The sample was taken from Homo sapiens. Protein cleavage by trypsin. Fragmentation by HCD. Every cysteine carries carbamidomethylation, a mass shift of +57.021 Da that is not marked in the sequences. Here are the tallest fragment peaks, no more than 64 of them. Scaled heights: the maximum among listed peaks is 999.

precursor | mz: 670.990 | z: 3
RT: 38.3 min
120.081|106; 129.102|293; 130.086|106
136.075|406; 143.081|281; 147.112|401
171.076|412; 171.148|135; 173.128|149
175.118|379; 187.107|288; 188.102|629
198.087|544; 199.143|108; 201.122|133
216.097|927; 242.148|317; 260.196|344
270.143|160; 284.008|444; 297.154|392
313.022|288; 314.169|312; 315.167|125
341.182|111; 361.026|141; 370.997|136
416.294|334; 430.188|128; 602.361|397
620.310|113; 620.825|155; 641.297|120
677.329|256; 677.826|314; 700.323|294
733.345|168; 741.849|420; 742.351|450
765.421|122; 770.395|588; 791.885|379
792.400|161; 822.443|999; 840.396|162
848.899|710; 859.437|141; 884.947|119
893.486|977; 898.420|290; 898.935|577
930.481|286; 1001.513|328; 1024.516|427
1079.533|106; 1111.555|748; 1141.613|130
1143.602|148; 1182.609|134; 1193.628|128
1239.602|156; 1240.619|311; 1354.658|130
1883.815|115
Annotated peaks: {"y1+": 175.118, "y3+": 416.294, "y5+": 602.361, "y6+": 765.421, "y7+": 822.443, "y8+": 893.486, "y9+": 1024.516, "y10+": 1111.555, "y11+": 1182.609, "y12+": 1239.602, "y12++": 620.310, "y13++": 677.329, "y14++": 741.849, "y16++": 848.899, "y17++": 898.420, "b2+": 216.097, "b3+": 315.167, "b4+": 430.188, "y14-NH3++": 733.345, "y16-NH3++": 840.396, "b2-H2O+": 198.087, "b3-H2O+": 297.154, "a2+": 188.102, "int. TV-CO": 173.128, "int. TV": 201.122, "int. VDV": 314.169, "imm. Y": 136.075, "y13++ 13C": 677.826, "y14++ 13C": 742.351}
Match: NTVDVENGASMAGYADLKR
Probability: 99%
Also possible: none in contention
Modifications: none | Formula: C83H135N25O31S | From protein: Coiled-coil domain-containing protein 126 (CCDC126, Q96EE4) | Neutral mass: 2009.948 Da | Residues the ladder does not order: N1-T2, A15-D16, L17-K18